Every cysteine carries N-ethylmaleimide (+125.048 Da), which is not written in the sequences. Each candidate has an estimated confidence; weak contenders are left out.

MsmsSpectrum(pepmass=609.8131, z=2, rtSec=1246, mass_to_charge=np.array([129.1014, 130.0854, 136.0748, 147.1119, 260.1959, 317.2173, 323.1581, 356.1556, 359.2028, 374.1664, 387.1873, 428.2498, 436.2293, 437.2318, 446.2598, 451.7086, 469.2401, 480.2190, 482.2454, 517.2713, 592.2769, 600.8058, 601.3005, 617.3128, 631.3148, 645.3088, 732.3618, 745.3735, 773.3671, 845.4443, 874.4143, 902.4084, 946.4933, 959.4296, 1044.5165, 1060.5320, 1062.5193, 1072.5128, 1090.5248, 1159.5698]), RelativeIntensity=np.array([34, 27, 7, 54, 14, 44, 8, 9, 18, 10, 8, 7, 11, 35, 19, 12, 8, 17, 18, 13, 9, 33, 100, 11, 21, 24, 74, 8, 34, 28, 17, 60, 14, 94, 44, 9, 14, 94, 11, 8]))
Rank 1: RGGPNYQEGLK
Conf.: 99%
Mods: none
Chemical formula: C52H83N17O17
Explained intensity: 74%
Cleavages seen: 7 of 10
Measured neutral mass: 1217.612 Da
Fragment assignments:
precursor-NH3^2 601.3005
b9 959.4296
b10 1072.5128
b8 902.4084
y1 147.1119
y10-H2O 1044.5165
y3 317.2173
b7 773.3671
y1-H2O 129.1014
precursor-H2O^2 600.8058
y1-NH3 130.0854
b6 645.3088
y4 446.2598
b5 482.2454
b9^2 480.2190
a8 874.4143
y2 260.1959
y10 1062.5193
b8^2 451.7086
a6 617.3128
b6^2 323.1581
b7^2 387.1873
a7 745.3735
Y immonium 136.0748
y4-H2O 428.2498

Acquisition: Organisms in this study: Yarrowia lipolytica and Rhodotorula toruloides. Recorded for this sample: strain: IFO0880; material: cells; method: label-free data-dependent acquisition, Orbitrap Fusion Lumos. The digest was prepared with trypsin. Fragmentation mode: HCD.